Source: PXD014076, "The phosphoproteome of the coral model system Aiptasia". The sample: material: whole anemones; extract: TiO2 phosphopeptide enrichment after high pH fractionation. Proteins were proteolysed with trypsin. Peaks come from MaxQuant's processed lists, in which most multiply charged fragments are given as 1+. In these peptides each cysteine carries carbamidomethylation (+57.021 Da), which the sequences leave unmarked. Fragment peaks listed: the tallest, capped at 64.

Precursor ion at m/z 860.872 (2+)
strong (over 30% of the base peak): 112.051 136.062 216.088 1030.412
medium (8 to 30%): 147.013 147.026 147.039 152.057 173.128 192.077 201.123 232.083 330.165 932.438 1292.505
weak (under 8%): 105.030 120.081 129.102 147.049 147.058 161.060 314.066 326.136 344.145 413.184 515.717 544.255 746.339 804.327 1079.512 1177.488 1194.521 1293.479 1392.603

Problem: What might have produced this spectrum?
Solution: SLEVDFPEEFDKVS(+79.97) (confident)

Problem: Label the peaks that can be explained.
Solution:
413.184: y3
804.327: y6
1030.412: y8
515.717: y8 2+
1177.488: y9
1292.505: y10
201.123: b2
330.165: b3
544.255: b5
932.438: y8-H3PO4
1079.512: y9-H3PO4
1194.521: y10-H3PO4
173.128: a2
326.136: internal EVD-H2O
344.145: internal EVD
746.339: internal PEEFDK
120.081: immonium F

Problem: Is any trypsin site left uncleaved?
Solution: 1 altogether: after K12.

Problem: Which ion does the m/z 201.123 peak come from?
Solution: m/z 201.123 is b2: the first 2 residues (SL), charge 1+.